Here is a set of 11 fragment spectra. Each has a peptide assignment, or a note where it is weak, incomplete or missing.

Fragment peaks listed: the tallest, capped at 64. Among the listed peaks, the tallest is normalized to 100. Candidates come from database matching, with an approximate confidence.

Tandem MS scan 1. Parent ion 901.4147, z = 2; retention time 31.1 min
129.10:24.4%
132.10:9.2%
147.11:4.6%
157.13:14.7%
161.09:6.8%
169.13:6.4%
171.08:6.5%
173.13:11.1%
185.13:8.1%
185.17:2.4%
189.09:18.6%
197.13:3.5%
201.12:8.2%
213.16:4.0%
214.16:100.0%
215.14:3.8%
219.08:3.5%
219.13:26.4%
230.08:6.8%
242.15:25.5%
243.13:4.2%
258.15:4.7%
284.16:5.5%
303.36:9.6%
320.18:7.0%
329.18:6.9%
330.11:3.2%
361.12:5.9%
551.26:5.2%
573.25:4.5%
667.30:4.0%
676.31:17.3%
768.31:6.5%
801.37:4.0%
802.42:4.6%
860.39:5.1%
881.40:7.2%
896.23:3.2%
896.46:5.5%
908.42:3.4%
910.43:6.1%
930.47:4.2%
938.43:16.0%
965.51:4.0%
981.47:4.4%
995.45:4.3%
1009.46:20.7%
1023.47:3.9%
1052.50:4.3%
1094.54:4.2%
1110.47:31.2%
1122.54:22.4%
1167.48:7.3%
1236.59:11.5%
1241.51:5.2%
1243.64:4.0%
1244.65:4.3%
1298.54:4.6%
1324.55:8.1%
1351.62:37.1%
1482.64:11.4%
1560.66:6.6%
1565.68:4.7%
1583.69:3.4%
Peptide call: [Carbamyl]-AISEELDHALNDMTSI
How sure: very weak
Explained peaks: y1 at 132.10; y2 at 219.13; y3 at 320.18; b5 at 573.25; b7 at 801.37; b8 at 938.43; b9 at 1009.46; b10 at 1122.54; b11 at 1236.59; b12 at 1351.62; b12^2 at 676.31; b13 at 1482.64; b14 at 1583.69; y2-H2O at 201.12; b12-H2O^2 at 667.30; b14-H2O at 1565.68; a8 at 910.43; NDM internal at 361.12

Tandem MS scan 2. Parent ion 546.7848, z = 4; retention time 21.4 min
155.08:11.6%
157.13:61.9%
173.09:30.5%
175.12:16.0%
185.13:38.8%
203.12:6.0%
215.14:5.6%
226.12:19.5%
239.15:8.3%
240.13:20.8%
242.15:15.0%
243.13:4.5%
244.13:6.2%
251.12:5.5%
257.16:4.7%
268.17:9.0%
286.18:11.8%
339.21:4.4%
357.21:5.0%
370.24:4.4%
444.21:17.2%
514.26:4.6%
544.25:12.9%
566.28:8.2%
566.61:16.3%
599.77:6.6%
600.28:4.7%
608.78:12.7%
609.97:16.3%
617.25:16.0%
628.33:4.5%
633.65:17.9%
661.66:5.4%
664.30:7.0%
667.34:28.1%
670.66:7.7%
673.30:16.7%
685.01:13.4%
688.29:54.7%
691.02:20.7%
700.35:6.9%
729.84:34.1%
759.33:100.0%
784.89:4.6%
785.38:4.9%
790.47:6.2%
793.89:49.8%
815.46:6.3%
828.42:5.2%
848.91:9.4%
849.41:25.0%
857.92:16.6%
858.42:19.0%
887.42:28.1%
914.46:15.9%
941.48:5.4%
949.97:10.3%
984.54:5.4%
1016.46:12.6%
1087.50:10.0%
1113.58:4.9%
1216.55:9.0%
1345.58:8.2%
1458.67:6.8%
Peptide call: LATALQKLEEAEKAAD[Dehydrated]ESER
How sure: weak
Competing matches: LATALQKLEEAEKAADE[Dehydrated]SER - very weak; LATALQKLEEAEKAADESE[Dehydrated]R - very weak; LATALQKLEEAEKAADES[Dehydrated]ER - very weak
Same sequence; the site is what is uncertain.
Explained peaks, assuming the first: y1 at 175.12; y5 at 617.25; y6 at 688.29; y7 at 759.33; y8 at 887.42; y8^2 at 444.21; y9 at 1016.46; y10 at 1087.50; y10^2 at 544.25; y11 at 1216.55; y11^2 at 608.78; y12 at 1345.58; y12^2 at 673.30; y13 at 1458.67; y13^2 at 729.84; y14^2 at 793.89; y15^2 at 857.92; y16^2 at 914.46; y16^3 at 609.97; y17^2 at 949.97; y17^3 at 633.65; y18^3 at 667.34; y19^3 at 691.02; b2 at 185.13; b3 at 286.18; b4 at 357.21; y11-H2O^2 at 599.77; y12-H2O^2 at 664.30; y14-H2O^2 at 784.89; y14-NH3^2 at 785.38; y15-H2O^2 at 848.91; y15-NH3^2 at 849.41; b3-H2O at 268.17; b4-H2O at 339.21; a2 at 157.13; AT-H2O internal at 155.08; AT internal at 173.09; LE-CO internal at 215.14; ATA-H2O internal at 226.12; LQ internal at 242.15; LE internal at 243.13; ATA internal at 244.13; QK internal at 257.16; LQK internal at 370.24; y15^2 13C at 858.42

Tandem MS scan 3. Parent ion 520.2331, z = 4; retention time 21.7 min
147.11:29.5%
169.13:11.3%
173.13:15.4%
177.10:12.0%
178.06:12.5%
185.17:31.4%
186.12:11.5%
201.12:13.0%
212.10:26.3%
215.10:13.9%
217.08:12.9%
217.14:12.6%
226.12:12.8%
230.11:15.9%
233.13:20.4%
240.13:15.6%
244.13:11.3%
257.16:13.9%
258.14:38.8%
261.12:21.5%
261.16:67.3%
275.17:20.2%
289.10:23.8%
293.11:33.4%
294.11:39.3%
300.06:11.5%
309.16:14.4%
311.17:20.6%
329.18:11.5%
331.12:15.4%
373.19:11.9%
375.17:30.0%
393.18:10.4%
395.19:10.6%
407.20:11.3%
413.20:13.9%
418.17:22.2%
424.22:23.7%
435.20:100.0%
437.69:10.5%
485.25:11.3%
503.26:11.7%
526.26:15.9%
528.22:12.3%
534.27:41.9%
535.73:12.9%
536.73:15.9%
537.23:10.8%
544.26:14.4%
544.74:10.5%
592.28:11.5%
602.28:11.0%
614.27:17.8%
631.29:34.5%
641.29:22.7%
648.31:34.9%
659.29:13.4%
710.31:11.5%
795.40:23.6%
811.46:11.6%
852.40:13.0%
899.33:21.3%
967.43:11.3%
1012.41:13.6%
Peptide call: QTVTGGDSEIVDGFNVC[Carbamidomethyl]QK with an aluminium ion in place of three protons (+23.958 Da) (unlocalised)
How sure: strong
Protein: Gamma-butyrobetaine dioxygenase (BBOX1, O75936)
Organism: Homo sapiens
Explained peaks: y1 at 147.11; y2 at 275.17; y3 at 435.20; y4 at 534.27; y5 at 648.31; y7 at 852.40; y8 at 967.43; y12^2 at 710.31; b2 at 230.11; b3 at 329.18; b9 at 899.33; b10 at 1012.41; y2-H2O at 257.16; y2-NH3 at 258.14; y3-NH3 at 418.17; y5-NH3 at 631.29; b2-H2O at 212.10; b3-H2O at 311.17; b4-NH3 at 413.20; b6-H2O at 526.26; b7-H2O at 641.29; TV-CO internal at 173.13; TV internal at 201.12; VD internal at 215.10; C[Carbamidomethyl]Q internal at 289.10; TGGD internal at 331.12

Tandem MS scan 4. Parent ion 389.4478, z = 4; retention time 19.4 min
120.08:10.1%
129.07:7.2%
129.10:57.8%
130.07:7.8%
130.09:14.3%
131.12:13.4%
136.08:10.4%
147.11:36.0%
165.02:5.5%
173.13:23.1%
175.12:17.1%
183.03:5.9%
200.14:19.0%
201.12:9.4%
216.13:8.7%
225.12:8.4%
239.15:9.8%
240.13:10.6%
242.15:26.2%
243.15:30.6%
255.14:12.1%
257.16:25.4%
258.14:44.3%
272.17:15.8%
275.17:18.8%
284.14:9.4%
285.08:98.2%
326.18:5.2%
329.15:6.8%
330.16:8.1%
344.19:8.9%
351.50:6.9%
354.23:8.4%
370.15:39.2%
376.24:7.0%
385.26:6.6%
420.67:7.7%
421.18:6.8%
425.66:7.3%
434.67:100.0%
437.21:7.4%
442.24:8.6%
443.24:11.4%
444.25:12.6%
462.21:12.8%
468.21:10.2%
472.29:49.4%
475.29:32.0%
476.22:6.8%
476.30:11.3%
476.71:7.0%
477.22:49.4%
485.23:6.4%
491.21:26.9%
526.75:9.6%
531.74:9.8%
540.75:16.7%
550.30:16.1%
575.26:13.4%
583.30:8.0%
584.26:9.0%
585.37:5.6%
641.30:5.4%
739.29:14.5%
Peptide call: SKQLEDELVSLQK and a calcium ion in place of two protons (+37.947 Da), position not fixed by the fragments
How sure: strong
Protein: Tropomyosin alpha-1 chain (TPM1, P09493)
Organism: Homo sapiens
Explained peaks: y1 at 147.11; y2 at 275.17; y4 at 475.29; y8^2 at 485.23; b2 at 216.13; b3 at 344.19; b6 at 739.29; b6^2 at 370.15; b7^2 at 434.67; b8^2 at 491.21; b9^2 at 540.75; b10^2 at 584.26; y1-H2O at 129.10; y1-NH3 at 130.09; y2-H2O at 257.16; y2-NH3 at 258.14; y8-H2O^2 at 476.22; b3-H2O at 326.18; b7-H2O^2 at 425.66; b9-H2O^2 at 531.74; b10-H2O^2 at 575.26

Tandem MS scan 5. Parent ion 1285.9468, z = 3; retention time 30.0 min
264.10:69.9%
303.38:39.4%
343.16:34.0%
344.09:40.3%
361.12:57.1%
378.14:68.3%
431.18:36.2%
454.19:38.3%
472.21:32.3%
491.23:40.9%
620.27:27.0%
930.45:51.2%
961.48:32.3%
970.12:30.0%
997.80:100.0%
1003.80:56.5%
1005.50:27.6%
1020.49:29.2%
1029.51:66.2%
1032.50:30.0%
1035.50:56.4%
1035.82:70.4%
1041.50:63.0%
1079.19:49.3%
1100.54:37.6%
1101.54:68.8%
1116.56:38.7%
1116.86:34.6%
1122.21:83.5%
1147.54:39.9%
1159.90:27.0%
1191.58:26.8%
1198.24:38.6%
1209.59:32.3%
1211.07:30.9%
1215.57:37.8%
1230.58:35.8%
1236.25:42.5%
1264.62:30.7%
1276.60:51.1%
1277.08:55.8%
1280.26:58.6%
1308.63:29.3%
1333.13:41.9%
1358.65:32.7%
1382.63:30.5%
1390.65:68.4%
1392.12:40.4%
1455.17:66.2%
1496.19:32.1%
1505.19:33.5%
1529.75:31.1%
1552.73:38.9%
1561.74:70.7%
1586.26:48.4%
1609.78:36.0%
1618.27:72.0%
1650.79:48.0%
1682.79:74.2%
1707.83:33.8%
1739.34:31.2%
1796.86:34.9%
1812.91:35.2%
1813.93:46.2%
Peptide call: SIDDLEEKVAHAKEENLSM[Oxidation]HQMLDQTLLELNNM with an M+1 precursor
How sure: strong
Competing matches: SIDDLEEKVAHAKEENLSMHQM[Oxidation]LDQTLLELNNM with an M+1 precursor - very weak; SIDDLEEKVAHAKEENLSMH[Oxidation]QMLDQTLLELNNM with an M+1 precursor - very weak
Same sequence; the site is what is uncertain.
Mods: oxidation on M19
Calculated monoisotopic mass: 3853.8172 Da
Explained peaks, assuming the first: y2 at 264.10; y3 at 378.14; y4 at 491.23; y5 at 620.27; b4 at 431.18; b8 at 930.45; b9 at 1029.51; b10 at 1100.54; b12 at 1308.63; b17^2 at 961.48; b21^2 at 1211.07; b22^2 at 1276.60; b23^2 at 1333.13; b24^2 at 1390.65; b26^2 at 1505.19; b27^2 at 1561.74; b28^2 at 1618.27; b29^2 at 1682.79; b30^2 at 1739.34; y3-NH3 at 361.12; b26-H2O^2 at 1496.19; b27-H2O^2 at 1552.73; b28-NH3^2 at 1609.78; b10 13C at 1101.54

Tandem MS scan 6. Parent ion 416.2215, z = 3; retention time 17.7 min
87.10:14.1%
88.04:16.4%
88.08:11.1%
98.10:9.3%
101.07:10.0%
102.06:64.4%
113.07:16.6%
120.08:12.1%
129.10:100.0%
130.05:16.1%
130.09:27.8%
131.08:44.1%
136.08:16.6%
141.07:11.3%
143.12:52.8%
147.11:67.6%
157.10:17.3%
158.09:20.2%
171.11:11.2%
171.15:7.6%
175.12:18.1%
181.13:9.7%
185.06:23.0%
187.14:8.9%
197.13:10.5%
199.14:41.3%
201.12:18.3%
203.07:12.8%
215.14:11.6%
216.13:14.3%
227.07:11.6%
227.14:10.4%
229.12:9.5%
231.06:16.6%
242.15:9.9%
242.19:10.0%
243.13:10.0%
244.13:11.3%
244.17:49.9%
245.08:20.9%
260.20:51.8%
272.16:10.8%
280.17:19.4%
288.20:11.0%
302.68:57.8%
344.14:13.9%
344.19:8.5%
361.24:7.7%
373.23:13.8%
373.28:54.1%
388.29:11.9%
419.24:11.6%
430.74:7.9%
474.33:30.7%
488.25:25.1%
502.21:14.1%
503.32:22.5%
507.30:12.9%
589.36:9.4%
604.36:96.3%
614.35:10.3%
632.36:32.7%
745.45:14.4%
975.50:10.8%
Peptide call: [Carbamidomethyl]-TIDDLEDKLK
How sure: moderate
Explained peaks: y1 at 147.11; y2 at 260.20; y3 at 388.29; y4 at 503.32; y5 at 632.36; y6 at 745.45; y6^2 at 373.23; y7^2 at 430.74; y8 at 975.50; y8^2 at 488.25; b2 at 272.16; b4 at 502.21; y1-H2O at 129.10; y1-NH3 at 130.09; y2-H2O at 242.19; y5-H2O at 614.35; a1 at 131.08; a2 at 244.17; IDD internal at 344.14; imm. D at 88.04; imm. E at 102.06

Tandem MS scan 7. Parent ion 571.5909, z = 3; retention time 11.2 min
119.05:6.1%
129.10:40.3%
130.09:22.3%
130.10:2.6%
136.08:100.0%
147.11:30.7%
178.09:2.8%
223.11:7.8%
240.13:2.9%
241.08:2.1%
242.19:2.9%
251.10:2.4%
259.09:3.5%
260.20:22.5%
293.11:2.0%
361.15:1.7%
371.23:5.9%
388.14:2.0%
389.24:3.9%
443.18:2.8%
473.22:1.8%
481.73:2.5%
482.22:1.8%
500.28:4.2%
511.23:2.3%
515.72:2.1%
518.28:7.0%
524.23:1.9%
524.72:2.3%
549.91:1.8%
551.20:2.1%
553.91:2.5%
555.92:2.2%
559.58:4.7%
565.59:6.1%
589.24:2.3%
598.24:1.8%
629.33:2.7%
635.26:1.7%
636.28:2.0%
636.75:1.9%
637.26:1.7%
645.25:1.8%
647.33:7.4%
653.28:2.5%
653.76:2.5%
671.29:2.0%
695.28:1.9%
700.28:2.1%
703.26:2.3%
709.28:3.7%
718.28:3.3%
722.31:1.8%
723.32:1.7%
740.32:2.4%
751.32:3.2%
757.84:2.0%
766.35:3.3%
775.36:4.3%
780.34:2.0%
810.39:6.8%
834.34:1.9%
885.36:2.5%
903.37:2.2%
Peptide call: unknown

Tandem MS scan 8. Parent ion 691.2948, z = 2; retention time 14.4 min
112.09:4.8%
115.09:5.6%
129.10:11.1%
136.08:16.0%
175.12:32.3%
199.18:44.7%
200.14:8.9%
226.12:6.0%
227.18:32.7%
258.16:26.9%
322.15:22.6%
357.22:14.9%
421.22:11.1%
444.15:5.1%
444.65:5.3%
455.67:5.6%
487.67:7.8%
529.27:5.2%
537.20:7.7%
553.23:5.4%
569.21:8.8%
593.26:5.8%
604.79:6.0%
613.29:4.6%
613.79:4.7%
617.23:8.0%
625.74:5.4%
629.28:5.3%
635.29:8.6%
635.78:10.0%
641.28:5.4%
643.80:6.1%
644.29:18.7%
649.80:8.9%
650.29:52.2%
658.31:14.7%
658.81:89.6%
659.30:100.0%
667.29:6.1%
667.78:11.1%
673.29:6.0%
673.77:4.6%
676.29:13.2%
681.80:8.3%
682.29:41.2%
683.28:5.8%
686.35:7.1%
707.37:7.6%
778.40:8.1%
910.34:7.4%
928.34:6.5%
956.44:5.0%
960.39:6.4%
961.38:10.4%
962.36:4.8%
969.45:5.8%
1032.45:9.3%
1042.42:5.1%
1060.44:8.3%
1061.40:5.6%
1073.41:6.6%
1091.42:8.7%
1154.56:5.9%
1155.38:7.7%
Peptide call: ILYSQC[Carbamidomethyl]GDVM[Oxidation]R and an aluminium ion in place of three protons (+23.958 Da), position not fixed by the fragments
How sure: strong
Explained peaks: y1 at 175.12; y2 at 322.15; y3 at 421.22; y5 at 617.23; b2 at 227.18; b9 at 1060.44; y2-CH4SO at 258.16; y3-CH4SO at 357.22; y5-CH4SO at 553.23; y7-H2O^2 at 444.15; y7-NH3^2 at 444.65; y8-H2O^2 at 487.67; y9-CH4SO at 1091.42; y9-H2O^2 at 569.21; y10-H2O^2 at 625.74; b9-H2O at 1042.42; a2 at 199.18; a9 at 1032.45; precursor-H2O^2 at 682.29; imm. R-NH3 at 112.09; imm. Y at 136.08

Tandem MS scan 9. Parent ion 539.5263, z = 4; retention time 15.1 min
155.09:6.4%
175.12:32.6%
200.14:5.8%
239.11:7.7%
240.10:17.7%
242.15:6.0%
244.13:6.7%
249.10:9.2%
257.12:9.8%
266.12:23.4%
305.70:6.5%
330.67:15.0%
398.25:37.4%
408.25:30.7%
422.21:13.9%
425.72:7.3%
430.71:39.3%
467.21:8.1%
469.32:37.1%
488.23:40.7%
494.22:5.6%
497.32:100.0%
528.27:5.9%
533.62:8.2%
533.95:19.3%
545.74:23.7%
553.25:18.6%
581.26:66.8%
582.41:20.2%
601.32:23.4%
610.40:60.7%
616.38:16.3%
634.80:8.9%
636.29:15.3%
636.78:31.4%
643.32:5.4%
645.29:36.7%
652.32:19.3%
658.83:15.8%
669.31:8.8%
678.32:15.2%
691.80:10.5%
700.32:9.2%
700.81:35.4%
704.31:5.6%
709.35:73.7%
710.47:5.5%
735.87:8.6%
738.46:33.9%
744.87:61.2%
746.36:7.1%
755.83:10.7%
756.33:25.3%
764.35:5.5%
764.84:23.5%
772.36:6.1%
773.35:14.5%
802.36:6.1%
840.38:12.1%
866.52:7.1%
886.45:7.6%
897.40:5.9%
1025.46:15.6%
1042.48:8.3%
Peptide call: [Formyl]-KIQVLQQQADDAEERAER
How sure: weak
Competing matches: K[Formyl]IQVLQQQADDAEERAER - very weak
Same sequence; the site is what is uncertain.
Explained peaks, assuming the first: y1 at 175.12; y5^2 at 330.67; y7^2 at 430.71; y8^2 at 488.23; y9^2 at 545.74; y10^2 at 581.26; y11^2 at 645.29; y13^2 at 773.35; b7 at 866.52; y5-NH3 at 643.32; y6-NH3 at 772.36; y11-H2O^2 at 636.29; y11-NH3^2 at 636.78; y12-NH3^2 at 700.81; y13-H2O^2 at 764.35; y13-NH3^2 at 764.84

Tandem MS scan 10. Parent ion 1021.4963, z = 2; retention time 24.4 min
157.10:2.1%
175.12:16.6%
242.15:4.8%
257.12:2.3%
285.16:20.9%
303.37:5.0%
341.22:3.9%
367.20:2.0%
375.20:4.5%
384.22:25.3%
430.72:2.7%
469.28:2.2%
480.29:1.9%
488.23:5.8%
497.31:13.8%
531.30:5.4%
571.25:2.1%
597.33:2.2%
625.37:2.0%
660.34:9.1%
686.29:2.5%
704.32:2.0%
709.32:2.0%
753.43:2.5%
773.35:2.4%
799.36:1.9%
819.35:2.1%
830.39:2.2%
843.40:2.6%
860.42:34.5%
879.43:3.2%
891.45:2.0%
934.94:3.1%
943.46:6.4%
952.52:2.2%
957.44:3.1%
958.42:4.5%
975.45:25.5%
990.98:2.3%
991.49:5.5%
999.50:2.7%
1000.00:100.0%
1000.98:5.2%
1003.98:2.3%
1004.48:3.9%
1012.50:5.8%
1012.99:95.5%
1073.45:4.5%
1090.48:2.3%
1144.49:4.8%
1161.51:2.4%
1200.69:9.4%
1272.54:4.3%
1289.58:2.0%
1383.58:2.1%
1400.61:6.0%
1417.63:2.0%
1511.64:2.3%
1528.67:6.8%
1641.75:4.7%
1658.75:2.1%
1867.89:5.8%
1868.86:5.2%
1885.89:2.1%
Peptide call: [Carbamyl]-IQVLQQQADDAEERAER
How sure: strong
Mods: carbamylation on the N-terminus
Calculated monoisotopic mass: 2040.9825 Da
Mass error: -2.2 ppm
Explained peaks: y1 at 175.12; y3 at 375.20; y4 at 531.30; y5 at 660.34; y7 at 860.42; y8 at 975.45; y8^2 at 488.23; y9 at 1090.48; y10 at 1161.51; y11 at 1289.58; y12 at 1417.63; y12^2 at 709.32; y13^2 at 773.35; y14 at 1658.75; y15^2 at 879.43; y16 at 1885.89; y16^2 at 943.46; b1 at 157.10; b2 at 285.16; b3 at 384.22; b4 at 497.31; b5 at 625.37; b6 at 753.43; b8 at 952.52; b16 at 1867.89; y7-NH3 at 843.40; y8-H2O at 957.44; y8-NH3 at 958.42; y9-NH3 at 1073.45; y10-NH3 at 1144.49; y11-NH3 at 1272.54; y12-NH3 at 1400.61; y13-NH3 at 1528.67; y14-NH3 at 1641.75; y16-NH3 at 1868.86; y16-NH3^2 at 934.94; b3-NH3 at 367.20; b4-NH3 at 480.29; precursor-H2O^2 at 1012.50; precursor-NH3^2 at 1012.99; LQ internal at 242.15; QQ internal at 257.12; QVL internal at 341.22; QVLQ internal at 469.28

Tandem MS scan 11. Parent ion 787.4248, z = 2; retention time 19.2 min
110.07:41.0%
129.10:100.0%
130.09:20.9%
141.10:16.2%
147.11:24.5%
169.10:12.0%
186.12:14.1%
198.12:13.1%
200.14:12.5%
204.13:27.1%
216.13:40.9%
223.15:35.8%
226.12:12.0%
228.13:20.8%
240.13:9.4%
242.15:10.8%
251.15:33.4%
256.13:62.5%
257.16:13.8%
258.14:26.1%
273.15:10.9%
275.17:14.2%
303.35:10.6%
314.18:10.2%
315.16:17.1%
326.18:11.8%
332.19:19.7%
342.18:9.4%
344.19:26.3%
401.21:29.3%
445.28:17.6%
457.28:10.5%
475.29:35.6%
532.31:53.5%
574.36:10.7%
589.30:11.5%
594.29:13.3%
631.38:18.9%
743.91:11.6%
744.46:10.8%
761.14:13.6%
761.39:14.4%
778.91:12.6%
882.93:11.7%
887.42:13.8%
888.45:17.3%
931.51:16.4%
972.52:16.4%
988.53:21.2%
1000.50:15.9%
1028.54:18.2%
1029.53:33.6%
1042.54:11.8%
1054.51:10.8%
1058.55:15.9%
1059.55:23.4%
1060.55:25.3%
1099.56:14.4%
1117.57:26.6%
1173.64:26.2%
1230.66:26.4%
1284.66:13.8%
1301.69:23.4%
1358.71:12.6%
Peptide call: SKQLEDE[Carbamidomethyl]LVSLQK
How sure: very weak
Competing matches: SKQLE[Carbamidomethyl]DELVSLQK - very weak; SKQLED[Carbamidomethyl]ELVSLQK - very weak; SKQLEDELVSLQK[Carbamidomethyl] - very weak
Same sequence; the site is what is uncertain.
Explained peaks, assuming the first: y1 at 147.11; y2 at 275.17; y4 at 475.29; y5 at 574.36; y8 at 988.53; y9 at 1117.57; y10 at 1230.66; y11 at 1358.71; y12^2 at 743.91; b2 at 216.13; b3 at 344.19; b4 at 457.28; b7 at 887.42; b8 at 1000.50; b9 at 1099.56; y1-H2O at 129.10; y1-NH3 at 130.09; y2-H2O at 257.16; y2-NH3 at 258.14; b2-H2O at 198.12; b3-H2O at 326.18; b6-H2O^2 at 342.18; precursor-NH3^2 at 778.91

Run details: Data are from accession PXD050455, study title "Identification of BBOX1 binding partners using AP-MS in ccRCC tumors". The sample comes from Homo sapiens. The sample: material: cell-derived xenograft tumor; extract: HA-agarose immunoprecipitate, tryptic digest. Peptides were produced with trypsin as the protease. Fragmentation was carried out by HCD, with Q Exactive HF as the instrument.